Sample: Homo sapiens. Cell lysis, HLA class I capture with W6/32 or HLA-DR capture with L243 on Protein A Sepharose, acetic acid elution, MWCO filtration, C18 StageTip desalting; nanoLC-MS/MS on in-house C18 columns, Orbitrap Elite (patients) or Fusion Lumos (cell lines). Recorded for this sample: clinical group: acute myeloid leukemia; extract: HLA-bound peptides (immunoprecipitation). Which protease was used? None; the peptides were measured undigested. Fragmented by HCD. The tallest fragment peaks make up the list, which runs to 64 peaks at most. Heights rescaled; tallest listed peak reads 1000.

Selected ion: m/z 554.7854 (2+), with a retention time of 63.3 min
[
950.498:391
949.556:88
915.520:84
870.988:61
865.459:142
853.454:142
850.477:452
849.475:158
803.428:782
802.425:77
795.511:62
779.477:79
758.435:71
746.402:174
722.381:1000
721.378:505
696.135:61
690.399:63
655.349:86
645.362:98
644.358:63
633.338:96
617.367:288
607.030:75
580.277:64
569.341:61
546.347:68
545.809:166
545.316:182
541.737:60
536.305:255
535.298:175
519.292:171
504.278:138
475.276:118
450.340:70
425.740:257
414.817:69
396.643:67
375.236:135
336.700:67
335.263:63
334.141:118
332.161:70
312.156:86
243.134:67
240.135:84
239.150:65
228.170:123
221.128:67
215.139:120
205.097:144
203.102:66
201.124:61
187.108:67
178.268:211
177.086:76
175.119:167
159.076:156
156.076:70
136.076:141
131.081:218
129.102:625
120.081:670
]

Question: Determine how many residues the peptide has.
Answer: It has 10 residues.

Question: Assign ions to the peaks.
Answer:
Imm-F: 120.081
a2: 131.081
b2: 159.076
y1: 175.119
internal FGE: 334.141
y3: 375.236
y4: 504.278
y5: 617.367
y6: 746.402
y7: 803.428
y8: 950.498

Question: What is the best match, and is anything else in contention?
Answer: SAFGEIETVR (almost certain, 99%)

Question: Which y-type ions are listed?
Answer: y1, y3, y4, y5, y6, y7 and y8.

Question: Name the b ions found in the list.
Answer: b2.